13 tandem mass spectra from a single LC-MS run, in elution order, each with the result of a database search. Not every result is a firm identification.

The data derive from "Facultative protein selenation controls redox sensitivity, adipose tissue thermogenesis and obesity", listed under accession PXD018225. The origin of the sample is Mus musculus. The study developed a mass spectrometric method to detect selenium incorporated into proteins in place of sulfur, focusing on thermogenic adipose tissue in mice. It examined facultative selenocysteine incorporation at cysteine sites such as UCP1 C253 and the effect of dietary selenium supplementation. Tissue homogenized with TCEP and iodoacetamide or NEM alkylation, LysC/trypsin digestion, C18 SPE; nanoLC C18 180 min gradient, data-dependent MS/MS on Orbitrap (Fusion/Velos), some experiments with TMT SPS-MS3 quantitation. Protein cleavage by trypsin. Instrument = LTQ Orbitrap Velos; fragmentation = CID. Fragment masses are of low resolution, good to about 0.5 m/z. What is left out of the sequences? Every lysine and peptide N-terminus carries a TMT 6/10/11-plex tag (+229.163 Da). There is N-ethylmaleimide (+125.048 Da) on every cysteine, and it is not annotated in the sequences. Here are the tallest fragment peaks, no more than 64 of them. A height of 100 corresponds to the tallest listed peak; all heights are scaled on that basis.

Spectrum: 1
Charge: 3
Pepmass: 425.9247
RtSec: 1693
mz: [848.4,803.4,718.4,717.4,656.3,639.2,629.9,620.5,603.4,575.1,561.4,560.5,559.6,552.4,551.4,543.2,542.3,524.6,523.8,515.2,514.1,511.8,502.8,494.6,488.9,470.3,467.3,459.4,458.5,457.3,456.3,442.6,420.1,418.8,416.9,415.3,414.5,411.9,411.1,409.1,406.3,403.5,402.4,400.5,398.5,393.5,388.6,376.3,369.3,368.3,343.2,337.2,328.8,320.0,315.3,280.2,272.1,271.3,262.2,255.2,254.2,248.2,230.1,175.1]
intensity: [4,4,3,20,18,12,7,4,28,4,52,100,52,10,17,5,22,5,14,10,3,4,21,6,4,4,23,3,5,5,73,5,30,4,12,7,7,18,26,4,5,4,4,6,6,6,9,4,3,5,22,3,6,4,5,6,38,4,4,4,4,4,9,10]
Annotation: 456.3 = b2; 272.1 = y2; 420.1 = prec-H2O^3; 603.4 = b3; 411.1 = y6^2 or y3-NH3; 467.3 = y7^2; 343.2 = b1; 542.3 = y4-NH3 or b7-H2O^2; 502.8 = b6^2; 717.4 = b4; 656.3 = y5-NH3; 551.4 = b7^2; 175.1 = y1; 280.2 = y4^2; 457.3 = b2 M+1; 315.3 = a1; 255.2 = y2-NH3; 848.4 = b5; 337.2 = y5^2; 718.4 = b4 M+1
ID: ILFNMRPR
Chance of being right: 0.99
Monoisotopic mass: 1274.7484 Da
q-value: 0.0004
Neutral mass: 1274.752 Da

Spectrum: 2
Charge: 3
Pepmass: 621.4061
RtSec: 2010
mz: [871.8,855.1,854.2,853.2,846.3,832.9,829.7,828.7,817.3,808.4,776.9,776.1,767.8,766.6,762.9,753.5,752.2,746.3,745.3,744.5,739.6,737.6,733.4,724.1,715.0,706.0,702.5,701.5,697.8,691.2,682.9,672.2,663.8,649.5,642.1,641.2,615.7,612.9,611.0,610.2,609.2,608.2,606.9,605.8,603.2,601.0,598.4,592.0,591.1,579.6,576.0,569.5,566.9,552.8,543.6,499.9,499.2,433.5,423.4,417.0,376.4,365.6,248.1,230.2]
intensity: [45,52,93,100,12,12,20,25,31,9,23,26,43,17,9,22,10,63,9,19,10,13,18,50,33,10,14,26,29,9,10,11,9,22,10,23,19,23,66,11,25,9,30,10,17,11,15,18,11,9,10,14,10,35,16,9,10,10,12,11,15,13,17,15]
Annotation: 724.1 = y9^2; 767.8 = y10^2; 609.2 = y7^2; 615.7 = prec-H2O^3; 733.4 = y2; 376.4 = y1
ID: VSTEVTLAVKK
Chance of being right: 0.99
Monoisotopic mass: 1861.1857 Da
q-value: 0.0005
Neutral mass: 1861.196 Da

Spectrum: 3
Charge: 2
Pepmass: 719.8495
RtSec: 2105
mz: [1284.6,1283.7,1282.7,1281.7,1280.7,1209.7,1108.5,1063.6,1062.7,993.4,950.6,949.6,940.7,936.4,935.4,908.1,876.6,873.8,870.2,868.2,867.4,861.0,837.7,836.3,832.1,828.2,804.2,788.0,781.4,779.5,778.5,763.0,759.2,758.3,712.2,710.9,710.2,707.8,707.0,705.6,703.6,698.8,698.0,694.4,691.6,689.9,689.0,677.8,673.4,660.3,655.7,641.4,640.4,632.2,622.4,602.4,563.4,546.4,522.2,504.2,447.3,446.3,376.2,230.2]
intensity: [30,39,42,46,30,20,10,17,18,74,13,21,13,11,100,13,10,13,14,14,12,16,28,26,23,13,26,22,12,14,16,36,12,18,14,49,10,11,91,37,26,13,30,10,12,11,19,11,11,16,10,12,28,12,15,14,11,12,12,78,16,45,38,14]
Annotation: 935.4 = b7; 504.2 = y3; 993.4 = y8; 710.9 = prec-H2O^2; 446.3 = b2; 447.3 = b2 M+1; 622.4 = a4; 632.2 = b4-H2O; 1108.5 = y9
ID: TDGFGIDTCR
Chance of being right: 0.95
Monoisotopic mass: 1437.6761 Da
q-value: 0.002
Neutral mass: 1437.684 Da

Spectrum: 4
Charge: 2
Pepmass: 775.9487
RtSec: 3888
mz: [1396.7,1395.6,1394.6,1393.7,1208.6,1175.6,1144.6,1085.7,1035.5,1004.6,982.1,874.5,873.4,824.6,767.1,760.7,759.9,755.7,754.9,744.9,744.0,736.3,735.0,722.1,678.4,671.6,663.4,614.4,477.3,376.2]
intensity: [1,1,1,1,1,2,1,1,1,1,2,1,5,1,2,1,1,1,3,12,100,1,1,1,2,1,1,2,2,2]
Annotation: 873.4 = y5; 767.1 = prec-H2O^2; 477.3 = y2; 678.4 = b4; 1175.6 = b8; 874.5 = y5 M+1; 663.4 = y3
ID: LGM[+15.9949]MPLWTK
Chance of being right: 0.80
Competing matches: LGMM[+15.9949]PLWTK - 0.10
Same sequence; the site is what is uncertain.
Neutral mass: 1549.883 Da

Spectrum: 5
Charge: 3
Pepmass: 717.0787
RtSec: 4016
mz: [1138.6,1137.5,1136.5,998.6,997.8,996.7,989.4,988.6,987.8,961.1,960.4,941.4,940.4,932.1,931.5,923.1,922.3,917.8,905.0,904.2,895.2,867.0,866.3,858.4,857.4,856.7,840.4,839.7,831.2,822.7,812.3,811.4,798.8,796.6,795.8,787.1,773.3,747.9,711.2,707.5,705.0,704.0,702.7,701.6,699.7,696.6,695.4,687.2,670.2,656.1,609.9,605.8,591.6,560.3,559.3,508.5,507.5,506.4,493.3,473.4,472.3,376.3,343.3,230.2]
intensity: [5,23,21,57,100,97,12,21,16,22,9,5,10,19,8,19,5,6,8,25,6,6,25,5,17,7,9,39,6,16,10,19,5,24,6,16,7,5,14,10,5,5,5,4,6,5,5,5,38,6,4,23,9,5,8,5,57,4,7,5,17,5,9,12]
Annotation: 996.7 = b5-NH3; 507.5 = b5^2; 839.7 = y13^2; 670.2 = b8^2; 904.2 = y14^2; 866.3 = b12^2; 605.8 = b7^2; 1136.5 = y10; 811.4 = y7; 472.3 = b2; 787.1 = b10^2 or y12-H2O^2; 822.7 = b11^2; 711.2 = prec-H2O^3; 812.3 = y7 M+1; 940.4 = y8; 343.3 = b1; 559.3 = b3; 931.5 = b13^2; 941.4 = y8 M+1; 473.4 = b2 M+1; 506.4 = y4
ID: LESPKPVESFASMLR
Chance of being right: 0.99
Monoisotopic mass: 2148.2019 Da
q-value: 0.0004
Neutral mass: 2148.214 Da

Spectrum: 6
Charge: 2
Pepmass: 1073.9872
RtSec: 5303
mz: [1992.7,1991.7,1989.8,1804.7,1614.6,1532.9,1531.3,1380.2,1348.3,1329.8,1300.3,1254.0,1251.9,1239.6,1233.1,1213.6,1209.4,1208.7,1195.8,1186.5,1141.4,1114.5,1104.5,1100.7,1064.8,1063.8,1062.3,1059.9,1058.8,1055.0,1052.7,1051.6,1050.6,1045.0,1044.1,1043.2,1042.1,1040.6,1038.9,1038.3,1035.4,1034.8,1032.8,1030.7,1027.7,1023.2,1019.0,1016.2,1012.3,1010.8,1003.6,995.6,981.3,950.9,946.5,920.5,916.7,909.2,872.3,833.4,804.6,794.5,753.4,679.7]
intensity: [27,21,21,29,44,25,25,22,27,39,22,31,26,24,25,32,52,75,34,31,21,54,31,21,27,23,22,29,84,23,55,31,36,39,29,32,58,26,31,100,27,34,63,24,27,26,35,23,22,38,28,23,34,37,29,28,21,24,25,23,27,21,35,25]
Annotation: 1114.5 = b5; 1209.4 = b6-H2O; 1614.6 = b9; 1804.7 = y13; 920.5 = y8; 1064.8 = prec-H2O^2; 833.4 = y7
ID: LCCSCISWNPSSSR
Chance of being right: 0.90
Monoisotopic mass: 2145.9485 Da
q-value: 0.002
Neutral mass: 2145.960 Da

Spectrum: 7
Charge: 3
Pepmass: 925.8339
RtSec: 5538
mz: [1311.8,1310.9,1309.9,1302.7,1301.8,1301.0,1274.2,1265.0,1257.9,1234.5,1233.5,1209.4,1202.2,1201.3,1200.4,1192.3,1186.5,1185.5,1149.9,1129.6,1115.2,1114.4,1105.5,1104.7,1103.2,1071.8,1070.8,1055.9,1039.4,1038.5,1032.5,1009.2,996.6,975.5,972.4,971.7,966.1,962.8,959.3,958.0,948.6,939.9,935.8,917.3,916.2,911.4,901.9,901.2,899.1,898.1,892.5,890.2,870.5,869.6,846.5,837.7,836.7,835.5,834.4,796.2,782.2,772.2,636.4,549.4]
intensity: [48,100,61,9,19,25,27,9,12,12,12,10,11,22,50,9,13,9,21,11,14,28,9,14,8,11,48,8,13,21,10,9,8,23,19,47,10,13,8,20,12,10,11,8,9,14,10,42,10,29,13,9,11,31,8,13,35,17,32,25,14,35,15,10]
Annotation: 1200.4 = y20^2; 1070.8 = y17^2; 971.7 = b13^2; 901.2 = y14^2; 836.7 = y13^2; 772.2 = y12^2; 834.4 = y8; 869.6 = b11^2; 898.1 = b12^2; 1114.4 = y18^2; 796.2 = b10^2; 975.5 = b7; 1038.5 = y10; 1149.9 = y19^2; 835.5 = y8 M+1; 636.4 = b4; 1104.7 = b8; 1039.4 = y10 M+1; 1233.5 = b9; 1257.9 = b19^2; 1234.5 = b9 M+1; 549.4 = b3; 1185.5 = y11; 1105.5 = b8 M+1; 846.5 = b6; 1055.9 = b15^2
ID: FTASPLEEEKFGFPAFSGISR
Chance of being right: 0.99
Monoisotopic mass: 2774.4685 Da
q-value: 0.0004
Neutral mass: 2774.480 Da

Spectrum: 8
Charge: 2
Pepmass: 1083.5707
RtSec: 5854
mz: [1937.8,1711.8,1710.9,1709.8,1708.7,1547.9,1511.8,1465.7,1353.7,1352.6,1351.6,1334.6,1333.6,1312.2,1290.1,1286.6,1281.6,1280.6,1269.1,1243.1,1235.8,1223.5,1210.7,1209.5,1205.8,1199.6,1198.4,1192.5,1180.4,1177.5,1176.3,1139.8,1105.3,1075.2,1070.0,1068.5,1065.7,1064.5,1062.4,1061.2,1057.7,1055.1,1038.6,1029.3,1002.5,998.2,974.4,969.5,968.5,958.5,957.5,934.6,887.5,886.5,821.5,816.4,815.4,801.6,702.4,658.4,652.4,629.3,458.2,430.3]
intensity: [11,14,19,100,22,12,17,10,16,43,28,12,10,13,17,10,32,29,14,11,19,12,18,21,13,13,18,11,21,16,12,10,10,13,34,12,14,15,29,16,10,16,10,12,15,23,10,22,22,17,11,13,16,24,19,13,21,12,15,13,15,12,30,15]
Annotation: 458.2 = b1; 1280.6 = y12; 1351.6 = y13; 886.5 = b5; 1708.7 = y16; 968.5 = y9; 1209.5 = y11; 815.4 = b4; 1210.7 = y11 M+1; 1198.4 = b8; 887.5 = b5 M+1; 430.3 = a1; 652.4 = y6; 1064.5 = y10-NH3; 702.4 = b3; 1199.6 = b8 M+1; 816.4 = b4 M+1; 1068.5 = b7-NH3; 1334.6 = y13-NH3; 957.5 = b6; 1192.5 = y11-NH3; 1057.7 = a7; 1333.6 = y13-H2O
ID: CPFLAAQLSQTGSSVFR
Chance of being right: 0.90
Monoisotopic mass: 2165.1142 Da
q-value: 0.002
Neutral mass: 2165.127 Da

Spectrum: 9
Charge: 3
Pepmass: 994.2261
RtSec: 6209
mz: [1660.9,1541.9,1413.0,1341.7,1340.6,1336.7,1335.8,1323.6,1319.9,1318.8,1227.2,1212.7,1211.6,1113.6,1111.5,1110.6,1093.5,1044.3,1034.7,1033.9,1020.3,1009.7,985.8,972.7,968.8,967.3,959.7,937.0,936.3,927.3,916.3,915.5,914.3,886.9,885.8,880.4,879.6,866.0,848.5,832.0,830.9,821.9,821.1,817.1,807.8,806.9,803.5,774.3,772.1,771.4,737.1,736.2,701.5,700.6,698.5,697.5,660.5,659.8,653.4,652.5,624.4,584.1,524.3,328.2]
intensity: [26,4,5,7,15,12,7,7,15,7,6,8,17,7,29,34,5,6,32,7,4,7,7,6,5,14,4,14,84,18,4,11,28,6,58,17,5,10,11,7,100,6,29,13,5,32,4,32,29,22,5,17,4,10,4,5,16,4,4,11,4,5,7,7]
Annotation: 936.3 = b13^2; 885.8 = b12^2; 1110.6 = y10; 1111.5 = y10 M+1; 821.1 = b11^2; 914.3 = y8; 771.4 = b10^2; 736.2 = b9^2; 1211.6 = y11; 660.5 = a2; 1340.6 = y12; 817.1 = y7; 915.5 = y8 M+1; 700.6 = b8^2; 1212.7 = y11 M+1; 1323.6 = y12-NH3; 1341.7 = y12 M+1; 1033.9 = b15^2; 1093.5 = y10-NH3; 1541.9 = b10; 803.5 = b3
ID: KTDPWSLLAAVETPVPSDLQAQR
Chance of being right: 0.90
Monoisotopic mass: 2979.6435 Da
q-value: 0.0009
Neutral mass: 2979.656 Da

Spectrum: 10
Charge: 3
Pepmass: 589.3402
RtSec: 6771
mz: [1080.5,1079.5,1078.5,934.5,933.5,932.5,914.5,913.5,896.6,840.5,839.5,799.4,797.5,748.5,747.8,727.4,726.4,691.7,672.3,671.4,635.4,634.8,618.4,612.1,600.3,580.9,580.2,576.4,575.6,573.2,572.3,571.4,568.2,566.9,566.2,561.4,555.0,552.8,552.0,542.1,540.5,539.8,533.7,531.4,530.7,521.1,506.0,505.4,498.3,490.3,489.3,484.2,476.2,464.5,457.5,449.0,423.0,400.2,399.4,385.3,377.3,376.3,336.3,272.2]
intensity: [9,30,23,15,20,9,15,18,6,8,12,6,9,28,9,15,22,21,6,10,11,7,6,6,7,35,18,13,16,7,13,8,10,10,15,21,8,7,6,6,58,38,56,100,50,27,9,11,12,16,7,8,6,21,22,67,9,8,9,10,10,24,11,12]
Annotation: 521.1 = b7^2; 726.4 = y5; 464.5 = b6^2; 691.7 = b9^2; 498.3 = y4; 272.2 = y2; 839.5 = y6; 671.4 = b4; 385.3 = y3; 747.8 = b10^2; 840.5 = y6 M+1; 484.2 = y7^2; 600.3 = b3; 634.8 = b8^2; 799.4 = b5
ID: LAWAQQLCLLPR
Chance of being right: 0.90
Monoisotopic mass: 1764.9912 Da
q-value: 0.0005
Neutral mass: 1764.999 Da

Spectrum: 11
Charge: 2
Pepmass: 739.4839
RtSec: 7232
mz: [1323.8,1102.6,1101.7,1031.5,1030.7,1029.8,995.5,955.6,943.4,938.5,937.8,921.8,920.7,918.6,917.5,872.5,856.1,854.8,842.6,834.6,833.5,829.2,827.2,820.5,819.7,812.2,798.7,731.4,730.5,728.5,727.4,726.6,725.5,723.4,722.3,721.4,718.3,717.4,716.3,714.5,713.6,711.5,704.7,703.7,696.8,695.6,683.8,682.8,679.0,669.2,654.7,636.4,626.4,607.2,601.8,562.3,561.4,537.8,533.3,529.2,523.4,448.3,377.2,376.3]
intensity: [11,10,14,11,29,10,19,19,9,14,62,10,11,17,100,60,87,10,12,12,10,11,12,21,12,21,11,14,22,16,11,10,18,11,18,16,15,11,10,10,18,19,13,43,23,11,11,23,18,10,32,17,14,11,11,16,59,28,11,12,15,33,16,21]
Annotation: 917.5 = y6; 561.4 = b3; 448.3 = b2; 1030.7 = y7; 730.5 = prec-H2O^2; 376.3 = y1; 820.5 = y5; 711.5 = b5-H2O; 955.6 = b7; 918.6 = y6 M+1; 636.4 = y3; 562.3 = b3 M+1; 377.2 = b1; 523.4 = y2; 1101.7 = y8; 842.6 = b6; 533.3 = a3; 1031.5 = y7 M+1
ID: FALPALLFK
Chance of being right: 0.99
Monoisotopic mass: 1476.9474 Da
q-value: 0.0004
Neutral mass: 1476.953 Da

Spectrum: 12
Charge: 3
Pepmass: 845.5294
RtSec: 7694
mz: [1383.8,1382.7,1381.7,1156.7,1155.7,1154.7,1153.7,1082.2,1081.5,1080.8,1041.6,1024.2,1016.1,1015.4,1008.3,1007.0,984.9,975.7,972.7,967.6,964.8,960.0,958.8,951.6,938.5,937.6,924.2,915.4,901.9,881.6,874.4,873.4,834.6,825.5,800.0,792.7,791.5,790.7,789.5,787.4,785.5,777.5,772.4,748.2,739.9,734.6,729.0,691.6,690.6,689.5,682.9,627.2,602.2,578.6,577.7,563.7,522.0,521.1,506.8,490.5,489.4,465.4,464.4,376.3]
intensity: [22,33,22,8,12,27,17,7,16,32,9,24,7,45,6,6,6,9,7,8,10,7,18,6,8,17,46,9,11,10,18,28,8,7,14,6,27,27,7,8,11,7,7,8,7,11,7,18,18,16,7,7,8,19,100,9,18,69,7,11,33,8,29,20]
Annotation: 521.1 = b5^2; 489.4 = y2; 464.4 = b4^2; 873.4 = b11^2; 790.7 = y5 or b10-H2O^2; 1381.7 = y10; 376.3 = y1; 690.6 = b8^2; 937.6 = y6; 1153.7 = b6; 689.5 = y4; 490.5 = y2 M+1; 938.5 = y6 M+1; 967.6 = b13^2; 748.2 = y11^2
ID: KVLQIIPESMFTSLLK
Chance of being right: 0.99
Monoisotopic mass: 2533.5526 Da
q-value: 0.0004
Neutral mass: 2533.566 Da

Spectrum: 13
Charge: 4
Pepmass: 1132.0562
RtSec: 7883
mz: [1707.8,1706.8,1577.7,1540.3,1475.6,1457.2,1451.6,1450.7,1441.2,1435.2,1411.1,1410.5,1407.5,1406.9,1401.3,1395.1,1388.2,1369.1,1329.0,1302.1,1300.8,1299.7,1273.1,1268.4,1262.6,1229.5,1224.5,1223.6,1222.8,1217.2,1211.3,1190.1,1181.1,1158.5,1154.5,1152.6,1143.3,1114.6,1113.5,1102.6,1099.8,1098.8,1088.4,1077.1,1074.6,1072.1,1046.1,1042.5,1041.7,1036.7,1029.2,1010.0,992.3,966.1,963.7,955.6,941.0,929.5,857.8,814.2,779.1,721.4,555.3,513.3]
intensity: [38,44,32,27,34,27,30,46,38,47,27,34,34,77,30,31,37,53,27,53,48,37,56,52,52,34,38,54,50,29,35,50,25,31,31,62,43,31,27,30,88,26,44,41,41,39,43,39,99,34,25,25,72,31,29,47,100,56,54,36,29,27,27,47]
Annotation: 1041.7 = y18^2; 1406.9 = b23^2; 929.5 = y6; 1262.6 = b9; 1222.8 = b19^2; 1300.8 = b21^2; 513.3 = y2; 1706.8 = b12; 1707.8 = b12 M+1; 1410.5 = y25^2; 1577.7 = b11; 1401.3 = y25-H2O^2; 963.7 = y16^2; 779.1 = y20^3; 555.3 = b3; 1098.8 = y19^2
ID: DPINLGFLYWEEPDDTGHDVGPDSPLMGSVISDVDHK
Chance of being right: 0.90
Monoisotopic mass: 4524.1837 Da
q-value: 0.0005
Neutral mass: 4524.196 Da